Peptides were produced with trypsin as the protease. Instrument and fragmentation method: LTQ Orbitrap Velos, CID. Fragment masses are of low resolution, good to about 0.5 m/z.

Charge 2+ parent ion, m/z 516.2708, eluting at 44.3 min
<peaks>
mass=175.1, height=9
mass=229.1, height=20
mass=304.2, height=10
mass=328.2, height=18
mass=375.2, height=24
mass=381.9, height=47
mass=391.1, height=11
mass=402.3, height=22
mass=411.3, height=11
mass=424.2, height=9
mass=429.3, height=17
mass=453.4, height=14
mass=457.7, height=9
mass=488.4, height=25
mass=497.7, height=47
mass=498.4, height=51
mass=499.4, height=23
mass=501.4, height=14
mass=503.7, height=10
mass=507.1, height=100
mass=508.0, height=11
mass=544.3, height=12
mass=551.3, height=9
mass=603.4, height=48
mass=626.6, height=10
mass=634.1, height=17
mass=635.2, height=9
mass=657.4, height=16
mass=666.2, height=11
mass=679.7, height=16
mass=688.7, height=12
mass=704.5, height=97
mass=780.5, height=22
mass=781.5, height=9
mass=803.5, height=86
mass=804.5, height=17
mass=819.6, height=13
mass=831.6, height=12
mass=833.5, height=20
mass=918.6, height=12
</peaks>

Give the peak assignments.
mz,ion
175.1,y1
229.1,b2
304.2,y2
328.2,b3
375.2,y3
402.3,y7++
411.3,b4-H2O
429.3,b4
488.4,y4
507.1,precursor-H2O++
544.3,b5
603.4,y5
657.4,b6
704.5,y6
803.5,y7
804.5,y7 iso1
918.6,y8

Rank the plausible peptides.
- LDVTDLAER (99%)

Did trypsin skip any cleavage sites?
Zero.

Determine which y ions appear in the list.
y1, y2, y3, y4, y5, y6, y7 and y8.

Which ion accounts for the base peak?
Peak at m/z 507.1, assigned precursor-H2O++: the whole peptide after loss of water.

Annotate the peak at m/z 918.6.
m/z 918.6 is labelled y8, which refers to the last 8 residues (DVTDLAER), charge 1+.